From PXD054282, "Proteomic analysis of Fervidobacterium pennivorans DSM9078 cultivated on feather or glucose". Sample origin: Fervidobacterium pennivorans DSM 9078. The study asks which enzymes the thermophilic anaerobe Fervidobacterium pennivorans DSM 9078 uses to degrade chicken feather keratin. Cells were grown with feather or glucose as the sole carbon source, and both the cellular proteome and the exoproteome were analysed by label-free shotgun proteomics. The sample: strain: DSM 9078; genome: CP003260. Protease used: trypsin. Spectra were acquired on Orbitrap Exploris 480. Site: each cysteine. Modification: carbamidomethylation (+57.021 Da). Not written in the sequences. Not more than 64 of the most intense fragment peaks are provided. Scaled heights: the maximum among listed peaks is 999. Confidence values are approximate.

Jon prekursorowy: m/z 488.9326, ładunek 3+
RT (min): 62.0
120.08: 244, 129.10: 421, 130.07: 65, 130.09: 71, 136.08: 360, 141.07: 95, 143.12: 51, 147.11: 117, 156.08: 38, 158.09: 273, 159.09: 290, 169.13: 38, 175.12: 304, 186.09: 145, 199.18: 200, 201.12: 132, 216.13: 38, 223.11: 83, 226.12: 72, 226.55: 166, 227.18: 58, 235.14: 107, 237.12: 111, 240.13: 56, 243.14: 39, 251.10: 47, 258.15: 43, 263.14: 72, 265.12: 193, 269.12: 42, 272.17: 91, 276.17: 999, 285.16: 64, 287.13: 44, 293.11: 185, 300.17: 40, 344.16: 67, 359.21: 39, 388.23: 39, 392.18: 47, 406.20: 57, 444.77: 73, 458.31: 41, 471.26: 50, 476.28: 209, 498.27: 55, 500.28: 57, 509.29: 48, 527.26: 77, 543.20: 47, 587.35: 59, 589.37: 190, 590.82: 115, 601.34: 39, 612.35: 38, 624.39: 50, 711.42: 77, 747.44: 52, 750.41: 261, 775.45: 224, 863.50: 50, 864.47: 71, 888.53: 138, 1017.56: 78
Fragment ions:
147.11  y(1) +K
476.28  y(4) +SNK
589.37  y(5) +L
775.45  y(6) +W
388.23  y(6)^2
888.53  y(7) +L
444.77  y(7)^2
1017.56  y(8) +E
509.29  y(8)^2
590.82  y(9)^2 +Y
186.09  b(2) +NA
285.16  b(3) +V
129.10  y(1)-18
130.09  y(1)-17
500.28  y(8)-18^2
158.09  a(2)
392.18  internal VYE
406.20  internal YEL
136.08  imm(Y)
159.09  imm(W)
Peptide: NAVYELWLSNKK
ID confidence: 0.99
PTMs: none
Formula: C68H105N17O19
Precursor mass error: -0.9 ppm
Backbone bonds with an ion: 8 of 11
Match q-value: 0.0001
From protein: Diguanylate cyclase (GGDEF) domain-containing protein (Ferpe_0784, H9UBK8)
Residues: 1102-1113
Residues the ladder does not order: N1-A2, S9-K11